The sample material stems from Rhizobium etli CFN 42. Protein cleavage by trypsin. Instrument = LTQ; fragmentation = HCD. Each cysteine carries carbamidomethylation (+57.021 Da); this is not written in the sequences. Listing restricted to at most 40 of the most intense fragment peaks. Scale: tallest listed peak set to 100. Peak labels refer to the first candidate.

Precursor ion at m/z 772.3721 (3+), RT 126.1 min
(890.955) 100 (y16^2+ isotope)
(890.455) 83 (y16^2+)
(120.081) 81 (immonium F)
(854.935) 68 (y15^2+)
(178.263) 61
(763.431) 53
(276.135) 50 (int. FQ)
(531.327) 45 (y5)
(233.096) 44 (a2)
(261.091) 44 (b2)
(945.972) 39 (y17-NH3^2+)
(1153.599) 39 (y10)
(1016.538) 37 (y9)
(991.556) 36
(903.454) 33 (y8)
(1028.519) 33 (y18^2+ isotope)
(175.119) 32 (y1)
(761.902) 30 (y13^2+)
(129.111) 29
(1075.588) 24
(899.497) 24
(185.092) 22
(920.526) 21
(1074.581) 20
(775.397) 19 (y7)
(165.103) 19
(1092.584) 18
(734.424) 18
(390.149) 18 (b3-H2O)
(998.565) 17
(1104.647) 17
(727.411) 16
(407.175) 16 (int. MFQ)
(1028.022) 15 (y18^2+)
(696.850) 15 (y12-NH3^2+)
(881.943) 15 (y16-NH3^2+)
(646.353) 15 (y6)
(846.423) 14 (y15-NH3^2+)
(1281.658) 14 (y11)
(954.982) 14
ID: EMFQAGELQQHLQEN(deam)GVTVR
Certainty: near certain, 99%
PTMs: deamidation on N15
Error: -2.9 ppm
Matched intensity: 69%
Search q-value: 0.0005
Protein: Glutaredoxin (grlA, Q2K7V2)
Location: 89-108
Taxon: Rhizobium etli
Precursor neutral mass: 2314.094 Da